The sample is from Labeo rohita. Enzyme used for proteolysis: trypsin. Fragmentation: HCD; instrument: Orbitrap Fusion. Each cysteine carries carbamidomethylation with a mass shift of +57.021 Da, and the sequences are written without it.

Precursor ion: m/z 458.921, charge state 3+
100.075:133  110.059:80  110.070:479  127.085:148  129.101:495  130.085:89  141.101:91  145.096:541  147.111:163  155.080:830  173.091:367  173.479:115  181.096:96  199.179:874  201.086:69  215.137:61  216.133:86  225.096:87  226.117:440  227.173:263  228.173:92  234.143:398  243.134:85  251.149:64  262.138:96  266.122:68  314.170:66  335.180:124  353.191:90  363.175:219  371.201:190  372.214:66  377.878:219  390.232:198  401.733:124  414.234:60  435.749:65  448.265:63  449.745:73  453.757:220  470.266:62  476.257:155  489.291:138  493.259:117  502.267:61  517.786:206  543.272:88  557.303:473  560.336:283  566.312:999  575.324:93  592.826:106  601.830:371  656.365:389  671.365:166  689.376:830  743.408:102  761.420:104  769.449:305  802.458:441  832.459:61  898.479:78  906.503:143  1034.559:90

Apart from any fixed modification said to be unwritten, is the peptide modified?
No modification to report.

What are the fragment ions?
- 147.111: y1 +K
- 234.143: y2 +S
- 371.201: y3 +H
- 470.266: y4 +V
- 557.303: y5 +S
- 656.365: y6 +V
- 769.449: y7 +L
- 906.503: y8 +H
- 453.757: y8 2+
- 1034.559: y10 +GA
- 517.786: y10 2+
- 566.312: y11 2+ +P
- 377.878: y11 3+
- 601.830: y12 2+ +A
- 173.091: b2 +AT
- 129.101: y1-H2O
- 130.085: y1-NH3
- 353.191: y3-H2O
- 592.826: y12-H2O 2+
- 155.080: b2-H2O
- 226.117: b3-H2O
- 145.096: a2
- 216.133: a3
- 225.096: int. HS
- 251.149: int. HL
- 266.122: int. GAH
- 363.175: int. PGAH
- 476.257: int. PGAHL
- 575.324: int. PGAHLV
- 110.070: immonium H

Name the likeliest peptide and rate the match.
ATAPGAHLVSVHSK
Estimated confidence: high
Also possible: none in contention
Further peaks fit a co-eluting peptide: ILEAVKDK/2 at m/z 458.28, with b2 227.173, y2 262.138, y3 390.232, y5 560.336, y6 689.376, y7 802.458